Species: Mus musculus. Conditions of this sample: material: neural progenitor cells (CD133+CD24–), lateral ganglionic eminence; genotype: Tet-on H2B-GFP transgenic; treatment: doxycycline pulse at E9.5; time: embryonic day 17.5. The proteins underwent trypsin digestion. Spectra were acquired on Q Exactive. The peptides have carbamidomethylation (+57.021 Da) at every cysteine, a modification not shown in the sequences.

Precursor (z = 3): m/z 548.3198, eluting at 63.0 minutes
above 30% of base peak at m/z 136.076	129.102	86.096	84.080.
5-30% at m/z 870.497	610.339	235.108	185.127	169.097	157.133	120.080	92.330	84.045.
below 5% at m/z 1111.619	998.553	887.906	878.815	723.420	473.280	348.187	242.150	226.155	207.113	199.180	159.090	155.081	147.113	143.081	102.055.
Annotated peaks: 473.280 is y4, 610.339 is y5 +H, 723.420 is y6 +L, 870.497 is y7 +F, 998.553 is y8 +Q, 1111.619 is y9 +I, 185.127 is b2 +LA, 348.187 is b3 +Y, 157.133 is a2, 207.113 is int. AY-CO, 235.108 is int. AY, 242.150 is int. IQ, 84.045 is imm. Q-NH3, 86.096 is imm. L/I, 120.080 is imm. F, 136.076 is imm. Y
Candidate: LAYAIIQFLHGQLR
ID confidence: 99%
Chemical formula: C78H123N21O18
Explained intensity: 58%
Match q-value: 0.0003
From protein: Small glutamine-rich tetratricopeptide repeat-containing protein alpha (Sgta, Q8BJU0)
Protein positions: 7-20
Species: Mus musculus
Neutral mass: 1641.938 Da